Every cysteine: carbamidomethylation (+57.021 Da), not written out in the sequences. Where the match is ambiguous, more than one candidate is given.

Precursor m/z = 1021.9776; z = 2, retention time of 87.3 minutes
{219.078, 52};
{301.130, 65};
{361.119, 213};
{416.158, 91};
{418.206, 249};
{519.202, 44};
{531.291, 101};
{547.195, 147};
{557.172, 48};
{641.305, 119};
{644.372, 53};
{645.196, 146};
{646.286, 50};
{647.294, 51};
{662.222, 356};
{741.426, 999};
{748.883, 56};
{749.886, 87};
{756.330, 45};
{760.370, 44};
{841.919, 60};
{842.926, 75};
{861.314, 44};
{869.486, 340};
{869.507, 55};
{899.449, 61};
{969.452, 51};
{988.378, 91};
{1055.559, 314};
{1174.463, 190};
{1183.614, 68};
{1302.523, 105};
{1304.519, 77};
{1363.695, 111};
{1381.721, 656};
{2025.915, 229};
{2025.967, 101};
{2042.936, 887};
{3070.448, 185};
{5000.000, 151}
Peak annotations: {"219.078": "a2", "301.130": "int(NW)", "361.119": "b3", "416.158": "int(NWD)", "418.206": "y3", "519.202": "a4", "531.291": "y4", "547.195": "b4", "641.305": "int(PTQWQ)", "644.372": "y5", "645.196": "b5-NH3", "662.222": "b5", "741.426": "y6", "748.883": "y12^2+", "841.919": "y13^2+", "869.486": "y7", "988.378": "b8", "1055.559": "y8", "1174.463": "b9", "1183.614": "y9", "1302.523": "b10", "1363.695": "y11-H2O", "1381.721": "y11", "2042.936": "prec"}
Candidates:
1. DMNWDPTQWQPLIQDR - 99%
PTMs: none; Chemical formula: C90H131N25O28S; Precursor error: +4.4 ppm; Intensity explained: 80%; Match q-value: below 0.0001; Stretches of unproven order: D1-N3, P6-T7, Q14-R16

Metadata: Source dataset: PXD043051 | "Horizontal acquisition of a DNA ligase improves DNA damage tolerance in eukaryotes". The sample was taken from Adineta vaga. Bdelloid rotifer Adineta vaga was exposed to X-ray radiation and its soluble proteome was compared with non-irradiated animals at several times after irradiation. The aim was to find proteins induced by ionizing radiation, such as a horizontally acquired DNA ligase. Digestion enzyme: trypsin. What were the spectra measured on? timsTOF Pro.